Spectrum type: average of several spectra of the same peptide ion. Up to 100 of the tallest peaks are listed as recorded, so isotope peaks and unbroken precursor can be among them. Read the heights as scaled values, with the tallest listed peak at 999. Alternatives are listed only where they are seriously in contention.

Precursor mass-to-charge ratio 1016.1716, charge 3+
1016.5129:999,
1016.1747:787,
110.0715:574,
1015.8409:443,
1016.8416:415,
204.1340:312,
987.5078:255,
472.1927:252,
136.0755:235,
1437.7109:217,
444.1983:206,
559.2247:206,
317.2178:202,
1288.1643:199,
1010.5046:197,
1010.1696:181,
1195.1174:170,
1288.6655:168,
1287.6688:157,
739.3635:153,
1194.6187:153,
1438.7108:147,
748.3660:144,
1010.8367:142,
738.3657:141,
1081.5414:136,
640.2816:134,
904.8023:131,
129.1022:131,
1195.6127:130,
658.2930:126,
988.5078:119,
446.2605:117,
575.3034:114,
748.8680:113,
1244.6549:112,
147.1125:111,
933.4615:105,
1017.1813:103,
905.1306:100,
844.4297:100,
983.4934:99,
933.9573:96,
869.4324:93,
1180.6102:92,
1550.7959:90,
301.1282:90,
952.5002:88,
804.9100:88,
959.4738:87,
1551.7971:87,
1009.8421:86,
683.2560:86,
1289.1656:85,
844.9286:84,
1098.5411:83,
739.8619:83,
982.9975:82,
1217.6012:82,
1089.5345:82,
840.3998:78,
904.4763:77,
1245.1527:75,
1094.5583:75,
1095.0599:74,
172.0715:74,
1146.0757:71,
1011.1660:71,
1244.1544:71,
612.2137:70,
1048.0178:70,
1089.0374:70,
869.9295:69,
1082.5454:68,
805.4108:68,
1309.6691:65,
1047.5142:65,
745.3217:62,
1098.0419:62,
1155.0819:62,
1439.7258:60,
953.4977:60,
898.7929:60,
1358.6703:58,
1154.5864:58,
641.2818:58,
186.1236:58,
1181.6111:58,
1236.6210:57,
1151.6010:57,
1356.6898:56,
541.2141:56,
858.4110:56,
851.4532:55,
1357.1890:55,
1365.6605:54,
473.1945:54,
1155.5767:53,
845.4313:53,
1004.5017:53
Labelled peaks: y1 +K 147.1125, y2 +G 204.1340, y3 +L 317.2178, y4 +E 446.2605, y5 +E 575.3034, y6 +Y 738.3657, y7 +L 851.4532, y8 +T 952.5002, y9 +E 1081.5414, y10 +V 1180.6102, y12 +EQ 1437.7109, y13 +I 1550.7959, y14++ +H 844.4297, y20++ 1151.6010, y24+++ 904.8023, b2 +GN 172.0715, b4 +YH 472.1927, b5 +S 559.2247, b6 +V 658.2930, b7 +S 745.3217, b8 +I 858.4110, b24++ 1365.6605, y1-H2O 129.1022, y2-H2O 186.1236, b5-H2O 541.2141, b6-H2O 640.2816, b8-H2O 840.3998, a4 444.1983, precursor-H2O+++ 1010.1696, precursor+++ 1016.1747, YH internal 301.1282, H immonium 110.0715, Y immonium 136.0755, b4 iso1 473.1945, b6-H2O iso1 641.2818, y14++ iso1 844.9286, y14++ iso2 845.4313, y24+++ iso1 905.1306, y8 iso1 953.4977, precursor-H2O+++ iso1 1010.5046, precursor-H2O+++ iso2 1010.8367, precursor-H2O+++ iso3 1011.1660, precursor+++ iso1 1016.5129, precursor+++ iso2 1016.8416, precursor+++ iso3 1017.1813, y9 iso1 1082.5454, y10 iso1 1181.6111, y12 iso1 1438.7108, y12 iso2 1439.7258, y13 iso1 1551.7971
Interpretation: GNYHSVSITIN(+0.98)ATHIEQVETLYEELGK 60%; alternatively GNYHSVSITINATHIEQ(+0.98)VETLYEELGK 40%
Protein match: UPF0250 protein YbeD (ybeD, P0A8J4)

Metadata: Species: Escherichia coli. Fragmentation by HCD.